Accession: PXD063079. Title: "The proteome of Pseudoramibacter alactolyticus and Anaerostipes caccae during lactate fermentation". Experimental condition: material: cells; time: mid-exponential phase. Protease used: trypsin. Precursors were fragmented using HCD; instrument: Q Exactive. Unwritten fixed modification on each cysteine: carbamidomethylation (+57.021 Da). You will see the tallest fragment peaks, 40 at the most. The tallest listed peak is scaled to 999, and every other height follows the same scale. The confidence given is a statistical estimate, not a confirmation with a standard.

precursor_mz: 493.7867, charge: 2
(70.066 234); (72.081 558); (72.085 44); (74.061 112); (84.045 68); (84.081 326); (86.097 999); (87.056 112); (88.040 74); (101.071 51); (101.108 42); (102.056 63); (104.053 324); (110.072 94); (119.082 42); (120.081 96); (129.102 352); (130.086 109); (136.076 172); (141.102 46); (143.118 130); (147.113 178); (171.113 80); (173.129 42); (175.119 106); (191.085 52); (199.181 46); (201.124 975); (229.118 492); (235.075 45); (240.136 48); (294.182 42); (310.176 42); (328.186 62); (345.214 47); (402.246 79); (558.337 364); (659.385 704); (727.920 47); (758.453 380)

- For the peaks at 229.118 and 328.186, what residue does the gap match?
  Delta = 99.068; match: valine (V) (residue mass 99.068).

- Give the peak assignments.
  86.097: immonium L/I; 201.124: a(2); 659.385: y(6); 72.081: immonium V; 229.118: b(2); 758.453: y(7); 558.337: y(5); 74.061: immonium T; 175.119: y(1); 402.246: y(3); 88.040: a(1); 84.045: immonium Q-NH3; 328.186: b(3); 101.071: immonium Q; 310.176: b(3)-H2O

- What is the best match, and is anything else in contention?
  DIVTGVVQR (99%)

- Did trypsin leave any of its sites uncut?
  No site was missed.

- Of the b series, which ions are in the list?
  b2 and b3.

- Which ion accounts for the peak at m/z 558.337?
  m/z: 558.337 | Ion: y(5) | Description: the last 5 residues (GVVQR), charge 1+

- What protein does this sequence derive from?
  Transcription termination/antitermination protein NusA (nusA, B0MD27, Anaerostipes caccae), residues 139 to 147.